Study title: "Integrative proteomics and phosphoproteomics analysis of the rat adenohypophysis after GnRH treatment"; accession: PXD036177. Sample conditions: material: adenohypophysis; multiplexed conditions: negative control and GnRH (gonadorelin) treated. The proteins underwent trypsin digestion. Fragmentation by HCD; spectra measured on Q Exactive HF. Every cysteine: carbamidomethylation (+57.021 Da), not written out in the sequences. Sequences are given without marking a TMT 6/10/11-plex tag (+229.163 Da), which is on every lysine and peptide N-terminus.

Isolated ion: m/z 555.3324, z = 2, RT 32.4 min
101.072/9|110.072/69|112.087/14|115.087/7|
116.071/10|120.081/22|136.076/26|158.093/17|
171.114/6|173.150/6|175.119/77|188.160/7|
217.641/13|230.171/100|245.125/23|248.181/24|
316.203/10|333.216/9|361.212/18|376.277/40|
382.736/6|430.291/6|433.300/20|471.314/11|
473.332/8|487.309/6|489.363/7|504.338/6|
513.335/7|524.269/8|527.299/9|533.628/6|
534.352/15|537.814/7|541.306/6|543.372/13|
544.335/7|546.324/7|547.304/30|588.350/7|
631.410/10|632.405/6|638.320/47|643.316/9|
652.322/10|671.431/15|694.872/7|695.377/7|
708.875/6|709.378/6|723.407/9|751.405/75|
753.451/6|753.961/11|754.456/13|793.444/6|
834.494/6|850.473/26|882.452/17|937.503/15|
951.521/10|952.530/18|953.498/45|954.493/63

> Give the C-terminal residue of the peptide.
Arginine, symbol R.

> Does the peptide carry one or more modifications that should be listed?
No reportable modification.

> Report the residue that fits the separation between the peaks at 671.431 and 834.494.
The separation is 163.063, consistent with tyrosine (Y) at residue mass 163.063.

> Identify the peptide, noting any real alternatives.
  SLLQYTR 0.99

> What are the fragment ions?
101.072  imm(Q)
112.087  imm(R-NH3)
136.076  imm(Y)
158.093  y1-NH3
175.119  y1
230.171  tag ion
430.291  b2
543.372  b3
546.324  p-H2O 2+
671.431  b4
834.494  b5